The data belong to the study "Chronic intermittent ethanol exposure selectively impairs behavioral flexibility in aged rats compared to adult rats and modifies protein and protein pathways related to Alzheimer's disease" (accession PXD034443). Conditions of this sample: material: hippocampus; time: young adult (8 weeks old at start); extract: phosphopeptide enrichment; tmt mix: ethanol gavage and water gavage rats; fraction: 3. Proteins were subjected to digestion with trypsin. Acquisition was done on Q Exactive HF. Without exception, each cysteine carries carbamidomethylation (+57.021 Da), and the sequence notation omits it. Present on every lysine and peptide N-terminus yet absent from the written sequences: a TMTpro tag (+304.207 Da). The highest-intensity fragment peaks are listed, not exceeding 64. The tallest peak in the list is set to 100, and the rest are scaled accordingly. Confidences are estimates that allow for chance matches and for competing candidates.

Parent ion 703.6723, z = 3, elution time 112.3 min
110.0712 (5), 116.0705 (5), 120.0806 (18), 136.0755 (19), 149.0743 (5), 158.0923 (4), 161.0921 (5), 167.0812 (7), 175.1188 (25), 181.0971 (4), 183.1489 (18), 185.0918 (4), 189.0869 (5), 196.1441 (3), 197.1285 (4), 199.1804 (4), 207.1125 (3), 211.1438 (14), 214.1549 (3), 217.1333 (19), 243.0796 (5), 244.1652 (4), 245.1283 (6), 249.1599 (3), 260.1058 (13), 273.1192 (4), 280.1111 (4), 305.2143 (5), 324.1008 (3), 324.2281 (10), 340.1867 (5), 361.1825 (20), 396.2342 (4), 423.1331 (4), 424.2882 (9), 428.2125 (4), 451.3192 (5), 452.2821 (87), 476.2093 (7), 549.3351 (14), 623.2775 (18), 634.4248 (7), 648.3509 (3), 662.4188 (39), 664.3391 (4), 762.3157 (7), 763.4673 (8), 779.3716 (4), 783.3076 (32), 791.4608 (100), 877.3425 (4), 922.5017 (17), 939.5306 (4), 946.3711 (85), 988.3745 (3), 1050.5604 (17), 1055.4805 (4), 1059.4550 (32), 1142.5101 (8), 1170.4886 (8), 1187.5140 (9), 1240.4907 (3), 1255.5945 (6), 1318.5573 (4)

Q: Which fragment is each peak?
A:
m/z 791.4608: b4
m/z 452.2821: b1
m/z 946.3711: y7
m/z 662.4188: b3
m/z 783.3076: y6
m/z 1059.4550: y8
m/z 175.1188: y1
m/z 361.1825: y3
m/z 136.0755: immonium Y
m/z 623.2775: y5
m/z 120.0806: immonium F
m/z 183.1489: int. PL-28
m/z 922.5017: b5
m/z 1050.5604: b6
m/z 211.1438: int. PL
m/z 549.3351: b2
m/z 260.1058: int. MQ
m/z 1187.5140: y9
m/z 424.2882: a1
m/z 1170.4886: y9-17
m/z 763.4673: a4
m/z 476.2093: y4
m/z 634.4248: a3
m/z 340.1867: int. PLE
m/z 305.2143: cleaved tag
m/z 423.1331: int. CFD
m/z 1318.5573: y10
m/z 273.1192: y2-17
m/z 181.0971: y3^2
m/z 158.0923: y1-17
m/z 324.1008: int. YC

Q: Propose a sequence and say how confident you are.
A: FPLEMQIYCFDADR (0.99)

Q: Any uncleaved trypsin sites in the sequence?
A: Count: 0.